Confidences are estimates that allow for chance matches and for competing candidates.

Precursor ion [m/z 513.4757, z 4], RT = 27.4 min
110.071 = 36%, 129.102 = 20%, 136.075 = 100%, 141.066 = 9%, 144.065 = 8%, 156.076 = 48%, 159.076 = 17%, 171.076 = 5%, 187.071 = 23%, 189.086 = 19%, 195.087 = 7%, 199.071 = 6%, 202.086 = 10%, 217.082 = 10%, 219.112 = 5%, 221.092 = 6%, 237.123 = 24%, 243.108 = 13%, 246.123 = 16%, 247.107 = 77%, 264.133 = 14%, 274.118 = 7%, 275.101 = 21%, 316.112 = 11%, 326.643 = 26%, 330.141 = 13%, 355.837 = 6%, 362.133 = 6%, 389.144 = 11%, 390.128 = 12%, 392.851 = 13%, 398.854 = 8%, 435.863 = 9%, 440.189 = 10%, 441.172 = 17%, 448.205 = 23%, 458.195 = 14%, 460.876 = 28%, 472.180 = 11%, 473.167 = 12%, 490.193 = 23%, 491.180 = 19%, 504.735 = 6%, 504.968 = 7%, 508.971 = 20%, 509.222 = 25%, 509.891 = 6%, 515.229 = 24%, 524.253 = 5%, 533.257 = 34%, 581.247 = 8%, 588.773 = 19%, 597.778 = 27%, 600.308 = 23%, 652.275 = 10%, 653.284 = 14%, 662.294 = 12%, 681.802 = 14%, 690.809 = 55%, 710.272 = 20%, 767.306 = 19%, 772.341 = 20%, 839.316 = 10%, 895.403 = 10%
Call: QYDTYGEEGLKDGHQSSH - almost certain, 99%
Calculated mass: 2049.8664 Da
Precursor error: +3.5 ppm
From protein: DnaJ homolog subfamily B member 11 (DNAJB11, Q9UBS4)
Taxon: Homo sapiens
Measured neutral mass: 2049.874 Da
Residues the ladder does not order: Q1-T4, G9-L10, G13-H14
Ion assignments: y1 +H (156.076) | y2 +S (243.108) | y3 +S (330.141) | y4 +Q (458.195) | y6 +GH (652.275) | y6^2 (326.643) | y7 +D (767.306) | y8 +K (895.403) | y8^2 (448.205) | y10^2 +GL (533.257) | y10^3 (355.837) | y11^2 +E (597.778) | y11^3 (398.854) | y12^2 +E (662.294) | y13^2 +G (690.809) | y13^3 (460.876) | y14^2 +Y (772.341) | y14^3 (515.229) | y4-H2O (440.189) | y4-NH3 (441.172) | y4-NH3^2 (221.092) | y10-H2O^2 (524.253) | y11-H2O^2 (588.773) | y13-H2O^2 (681.802) | b2-H2O (274.118) | b2-NH3 (275.101) | b3-H2O (389.144) | b3-NH3 (390.128) | b4-H2O (490.193) | b4-NH3 (491.180) | b6-H2O (710.272) | b7-H2O (839.316) | a2 (264.133) | p-H2O^4 (508.971) | int GE-CO (159.076) | int GE (187.071) | int DT-CO (189.086) | int GH (195.087) | int DT-H2O (199.071) | int DT (217.082) | int GEE (316.112) | imm. H (110.071) | imm. Y (136.075) | p-H2O^4 M+1 (509.222)

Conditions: organism=Homo sapiens. Fragmentation used: HCD.